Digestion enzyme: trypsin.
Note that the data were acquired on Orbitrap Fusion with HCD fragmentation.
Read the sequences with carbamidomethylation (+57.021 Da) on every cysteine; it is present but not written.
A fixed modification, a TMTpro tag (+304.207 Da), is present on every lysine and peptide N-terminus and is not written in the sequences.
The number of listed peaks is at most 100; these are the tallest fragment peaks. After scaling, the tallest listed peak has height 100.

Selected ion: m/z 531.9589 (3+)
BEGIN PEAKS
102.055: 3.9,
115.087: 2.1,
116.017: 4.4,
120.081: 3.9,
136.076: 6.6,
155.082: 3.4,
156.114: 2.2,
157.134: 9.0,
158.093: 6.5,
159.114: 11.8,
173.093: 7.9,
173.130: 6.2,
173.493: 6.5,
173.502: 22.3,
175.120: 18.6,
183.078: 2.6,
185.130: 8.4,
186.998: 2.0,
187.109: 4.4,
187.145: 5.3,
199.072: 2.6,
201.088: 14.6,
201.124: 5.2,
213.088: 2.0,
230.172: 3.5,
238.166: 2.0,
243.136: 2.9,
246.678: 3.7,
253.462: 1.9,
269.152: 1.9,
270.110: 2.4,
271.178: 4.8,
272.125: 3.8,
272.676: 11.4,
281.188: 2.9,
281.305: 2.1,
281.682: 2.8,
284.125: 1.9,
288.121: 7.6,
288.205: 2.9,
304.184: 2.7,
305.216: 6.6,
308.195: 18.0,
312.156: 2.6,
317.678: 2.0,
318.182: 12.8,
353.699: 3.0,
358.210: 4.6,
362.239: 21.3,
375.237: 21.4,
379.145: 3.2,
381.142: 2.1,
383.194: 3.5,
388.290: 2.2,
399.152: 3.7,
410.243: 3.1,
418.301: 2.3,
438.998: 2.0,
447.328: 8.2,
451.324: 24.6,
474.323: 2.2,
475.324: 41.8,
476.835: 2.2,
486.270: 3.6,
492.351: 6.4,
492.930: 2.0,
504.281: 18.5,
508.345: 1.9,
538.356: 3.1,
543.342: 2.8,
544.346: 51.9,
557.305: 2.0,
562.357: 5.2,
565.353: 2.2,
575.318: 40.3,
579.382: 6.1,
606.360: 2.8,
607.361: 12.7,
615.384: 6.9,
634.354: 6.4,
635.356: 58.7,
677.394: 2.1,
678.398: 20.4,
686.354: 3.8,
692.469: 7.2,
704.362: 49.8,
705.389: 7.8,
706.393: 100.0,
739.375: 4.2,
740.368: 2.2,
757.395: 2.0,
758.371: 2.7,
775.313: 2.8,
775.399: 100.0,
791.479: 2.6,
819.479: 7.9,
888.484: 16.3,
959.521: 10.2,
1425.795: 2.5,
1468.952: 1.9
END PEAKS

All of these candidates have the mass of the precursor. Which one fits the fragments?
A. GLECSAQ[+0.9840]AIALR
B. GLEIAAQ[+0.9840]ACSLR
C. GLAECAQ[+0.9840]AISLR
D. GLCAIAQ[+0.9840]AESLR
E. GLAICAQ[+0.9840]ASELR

D - GLCAIAQ[+0.9840]AESLR. Matched b and y ions by option: 4 for A, 5 for B, 5 for C, 14 for D and 9 for E.

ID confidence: firm, 99%
Annotated peaks: 175.12 is y1+, 288.21 is y2+, 375.24 is y3+, 504.28 is y4+, 575.32 is y5+, 704.36 is y6+, 775.40 is y7+, 888.48 is y8+, 959.52 is y9+, 362.24 is b1+, 475.32 is b2+, 635.36 is b3+, 706.39 is b4+, 819.48 is b5+, 158.09 is y1-NH3+, 271.18 is y2-NH3+, 358.21 is y3-NH3+, 486.27 is y4-H2O+, 557.31 is y5-H2O+, 686.35 is y6-H2O+, 757.40 is y7-H2O+, 758.37 is y7-NH3+, 447.33 is a2+, 607.36 is a3+, 678.40 is a4+, 791.48 is a5+, 157.13 is internal-AI-CO, 173.09 is internal-AQ[+0.9840]-CO, 173.13 is internal-SL-CO, 185.13 is internal-AI, 201.09 is internal-AQ[+0.9840], 201.12 is internal-SL, 270.11 is internal-AES-H2O, 272.13 is internal-AQ[+0.9840]A, 288.12 is internal-AES, 102.06 is imm E, 305.22 is intact tag